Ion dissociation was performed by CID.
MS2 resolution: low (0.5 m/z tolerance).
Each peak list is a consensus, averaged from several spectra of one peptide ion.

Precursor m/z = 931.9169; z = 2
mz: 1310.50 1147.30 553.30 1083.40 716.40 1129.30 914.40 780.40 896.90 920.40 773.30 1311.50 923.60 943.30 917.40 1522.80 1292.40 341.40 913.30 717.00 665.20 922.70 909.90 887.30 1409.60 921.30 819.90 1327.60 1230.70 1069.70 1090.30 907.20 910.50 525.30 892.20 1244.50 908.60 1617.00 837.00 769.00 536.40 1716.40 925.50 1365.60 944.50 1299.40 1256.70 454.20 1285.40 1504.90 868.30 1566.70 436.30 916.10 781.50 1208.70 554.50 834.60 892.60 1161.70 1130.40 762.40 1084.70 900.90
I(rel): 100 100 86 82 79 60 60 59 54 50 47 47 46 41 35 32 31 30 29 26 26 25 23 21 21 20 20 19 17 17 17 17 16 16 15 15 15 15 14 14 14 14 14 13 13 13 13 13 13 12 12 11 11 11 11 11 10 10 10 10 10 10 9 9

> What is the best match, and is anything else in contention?
Q[-17.0265]ITQVYGFYDEC[+57.0215]QTK (99%)

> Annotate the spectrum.
b4-H2O	436.30
b4	454.20
a5	525.30
b5	553.30
y5	665.20
b6	716.40
b7	773.30
y6	780.40
y6 M+1	781.50
y13++	819.90
b8	920.40
b8 M+1	921.30
prec-H2O++	922.70
y7	943.30
b9	1083.40
y8	1090.30
y9	1147.30
y10	1310.50
y10 M+1	1311.50
b11	1327.60
y11	1409.60